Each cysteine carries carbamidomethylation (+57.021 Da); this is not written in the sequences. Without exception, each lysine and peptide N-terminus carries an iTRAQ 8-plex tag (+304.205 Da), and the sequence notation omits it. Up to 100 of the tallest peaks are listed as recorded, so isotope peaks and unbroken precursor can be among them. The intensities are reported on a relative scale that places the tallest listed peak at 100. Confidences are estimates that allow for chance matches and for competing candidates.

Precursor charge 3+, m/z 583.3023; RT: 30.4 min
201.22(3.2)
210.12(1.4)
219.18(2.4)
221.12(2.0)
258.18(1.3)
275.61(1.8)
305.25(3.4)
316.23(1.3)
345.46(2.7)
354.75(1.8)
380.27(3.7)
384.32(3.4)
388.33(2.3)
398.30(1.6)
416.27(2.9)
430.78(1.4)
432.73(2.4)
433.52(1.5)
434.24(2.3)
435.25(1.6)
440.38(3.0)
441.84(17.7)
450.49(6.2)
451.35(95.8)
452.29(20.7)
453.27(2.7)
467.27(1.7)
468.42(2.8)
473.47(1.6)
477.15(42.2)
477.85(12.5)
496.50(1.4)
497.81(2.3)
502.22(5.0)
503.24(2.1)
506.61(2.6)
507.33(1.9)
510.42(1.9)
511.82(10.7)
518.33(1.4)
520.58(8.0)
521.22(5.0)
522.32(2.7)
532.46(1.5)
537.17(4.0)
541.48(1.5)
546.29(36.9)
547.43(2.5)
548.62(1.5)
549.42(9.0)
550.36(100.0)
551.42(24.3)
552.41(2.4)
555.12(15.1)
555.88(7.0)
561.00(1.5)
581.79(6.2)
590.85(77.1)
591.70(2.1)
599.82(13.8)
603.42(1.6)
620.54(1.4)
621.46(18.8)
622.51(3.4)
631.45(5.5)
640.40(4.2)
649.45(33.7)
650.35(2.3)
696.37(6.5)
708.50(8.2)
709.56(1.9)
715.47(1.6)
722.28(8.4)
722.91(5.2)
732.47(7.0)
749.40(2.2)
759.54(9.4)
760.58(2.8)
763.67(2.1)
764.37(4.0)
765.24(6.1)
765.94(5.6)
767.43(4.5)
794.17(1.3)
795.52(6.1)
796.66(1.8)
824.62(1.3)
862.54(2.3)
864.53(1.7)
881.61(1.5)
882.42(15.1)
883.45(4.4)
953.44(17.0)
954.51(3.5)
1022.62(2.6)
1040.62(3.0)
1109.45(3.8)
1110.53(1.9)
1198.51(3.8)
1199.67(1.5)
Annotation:
451.35,y(1) +K
550.36,y(2) +V
621.46,y(3) +A
708.50,y(4) +S
795.52,y(5) +S
696.37,b(3) +M[Oxidation]DE
767.43,b(4) +A
882.42,b(5) +D
441.84,b(5)²⁺
953.44,b(6) +A
477.15,b(6)²⁺
1040.62,b(7) +S
520.58,b(7)²⁺
1198.51,b(9) +SA
599.82,b(9)²⁺
549.42,b(2)-H2O
749.40,b(4)-H2O
432.73,b(5)-H2O²⁺
511.82,b(7)-H2O²⁺
555.12,b(8)-H2O²⁺
590.85,b(9)-H2O²⁺ or y(9)²⁺
551.42,y(2) iso1
622.51,y(3) iso1
709.56,y(4) iso1
796.66,y(5) iso1
883.45,b(5) iso1
954.51,b(6) iso1
1199.67,b(9) iso1
Peptide: M[Oxidation]DEADASSAVK - 99%
PTMs: oxidation on M1 | Formula: C58[13C]14H122N18[15N]2O27S | Calculated monoisotopic mass: 1746.8919 Da | Explained intensity: 63% | Bond coverage: 8 of 10 | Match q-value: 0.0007 | Source protein: TAR DNA-binding protein 43 (Tardbp, A0A8I6GLU8) | Position in protein: 85-95 | Measured neutral mass: 1746.885 Da | Residues the ladder does not order: M1-E3

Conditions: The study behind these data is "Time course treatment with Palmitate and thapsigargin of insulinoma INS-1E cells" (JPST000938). Sample source (organism): Rattus rattus. Sample details: material: INS-1E insulinoma cells; strain: INS-1E. Peptides were produced with trypsin as the protease. Instrument = LTQ Orbitrap Velos; fragmentation = CID. Fragment tolerance: 0.5 m/z.